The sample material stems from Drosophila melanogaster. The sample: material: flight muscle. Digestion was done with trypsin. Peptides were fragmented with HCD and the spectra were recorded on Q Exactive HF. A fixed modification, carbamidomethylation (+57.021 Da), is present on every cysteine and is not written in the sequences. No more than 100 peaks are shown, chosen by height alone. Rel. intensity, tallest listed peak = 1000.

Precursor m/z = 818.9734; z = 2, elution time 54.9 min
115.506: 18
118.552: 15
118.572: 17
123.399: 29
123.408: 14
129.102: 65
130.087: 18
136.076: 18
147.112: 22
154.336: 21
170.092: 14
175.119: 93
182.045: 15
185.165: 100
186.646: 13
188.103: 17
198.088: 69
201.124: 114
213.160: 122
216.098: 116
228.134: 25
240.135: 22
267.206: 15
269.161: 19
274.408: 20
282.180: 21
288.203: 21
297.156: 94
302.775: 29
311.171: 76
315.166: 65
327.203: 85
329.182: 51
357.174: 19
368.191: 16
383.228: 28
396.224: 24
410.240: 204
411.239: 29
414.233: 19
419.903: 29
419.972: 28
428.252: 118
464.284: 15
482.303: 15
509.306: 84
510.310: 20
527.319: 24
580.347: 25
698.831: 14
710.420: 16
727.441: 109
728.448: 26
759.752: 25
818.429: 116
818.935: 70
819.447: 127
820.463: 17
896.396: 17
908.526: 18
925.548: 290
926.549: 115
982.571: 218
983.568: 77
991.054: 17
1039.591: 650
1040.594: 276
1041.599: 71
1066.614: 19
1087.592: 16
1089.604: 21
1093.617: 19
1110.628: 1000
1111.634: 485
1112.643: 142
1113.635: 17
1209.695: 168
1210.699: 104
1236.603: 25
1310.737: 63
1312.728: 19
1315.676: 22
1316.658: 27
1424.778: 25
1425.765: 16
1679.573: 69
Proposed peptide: VLNTVAGGPTPTQLLR
Probability correct: 0.99
Modified residues: none
Calculated monoisotopic mass: 1635.9308 Da
Precursor error: +0.9 ppm
Matched intensity: 81%
From protein: Protein Obscurin (Obsc, A8DYP0)
Position in protein: 4191-4206
Taxon: Drosophila melanogaster
Neutral mass: 1635.932 Da
Assignments:
  175.119 y1
  185.165 a2
  188.103 int NT-CO
  198.088 int NT-H2O
  201.124 int TV
  213.160 b2
  216.098 int NT
  228.134 int LN
  288.203 y2
  297.156 int NTV-H2O
  311.171 int LNT-H2O
  315.166 int NTV
  327.203 b3
  329.182 int LNT
  410.240 b4-H2O
  428.252 b4
  509.306 b5-H2O
  510.310 b5-H2O 13C
  527.319 b5
  580.347 b6-H2O
  710.420 y6-NH3
  727.441 y6
  728.448 y6 13C
  908.526 y8-NH3
  925.548 y8
  926.549 y8 13C
  982.571 y9
  983.568 y9 13C
  1039.591 y10
  1040.594 y10 13C
  1041.599 y10 13C2
  1110.628 y11
  1111.634 y11 13C
  1112.643 y11 13C2
  1209.695 y12
  1210.699 y12 13C
  1310.737 y13
  1424.778 y14